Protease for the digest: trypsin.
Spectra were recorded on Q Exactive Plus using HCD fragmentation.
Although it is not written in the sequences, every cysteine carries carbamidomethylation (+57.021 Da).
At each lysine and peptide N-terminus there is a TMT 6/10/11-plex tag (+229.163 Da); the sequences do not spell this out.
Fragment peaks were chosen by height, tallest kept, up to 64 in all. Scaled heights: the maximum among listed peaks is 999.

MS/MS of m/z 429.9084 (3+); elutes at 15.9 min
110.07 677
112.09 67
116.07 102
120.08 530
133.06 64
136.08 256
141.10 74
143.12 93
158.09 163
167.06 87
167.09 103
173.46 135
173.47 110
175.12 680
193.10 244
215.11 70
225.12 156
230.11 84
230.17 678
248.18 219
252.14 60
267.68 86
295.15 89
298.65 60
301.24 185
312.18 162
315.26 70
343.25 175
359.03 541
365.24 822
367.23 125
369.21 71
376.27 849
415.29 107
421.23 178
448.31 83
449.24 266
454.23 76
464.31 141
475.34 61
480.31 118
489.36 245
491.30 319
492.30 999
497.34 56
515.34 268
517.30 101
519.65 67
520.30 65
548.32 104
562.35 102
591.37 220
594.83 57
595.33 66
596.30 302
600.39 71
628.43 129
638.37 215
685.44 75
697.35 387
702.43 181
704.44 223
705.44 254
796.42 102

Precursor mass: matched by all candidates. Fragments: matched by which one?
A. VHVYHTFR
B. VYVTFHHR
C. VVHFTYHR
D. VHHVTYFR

B.

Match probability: 0.99
Peak identities:
| m/z | ion |
|---|---|
| 110.07 | H immonium |
| 112.09 | R-NH3 immonium |
| 120.08 | F immonium |
| 136.08 | Y immonium |
| 158.09 | y1-NH3 |
| 175.12 | y1 |
| 225.12 | y3²⁺ |
| 230.17 | cleaved tag |
| 295.15 | y2-NH3 |
| 298.65 | y4²⁺ |
| 301.24 | a1 |
| 312.18 | y2 |
| 449.24 | y3 |
| 464.31 | a2 |
| 492.30 | b2 |
| 591.37 | b3 |
| 596.30 | y4 |
| 697.35 | y5 |
| 796.42 | y6 |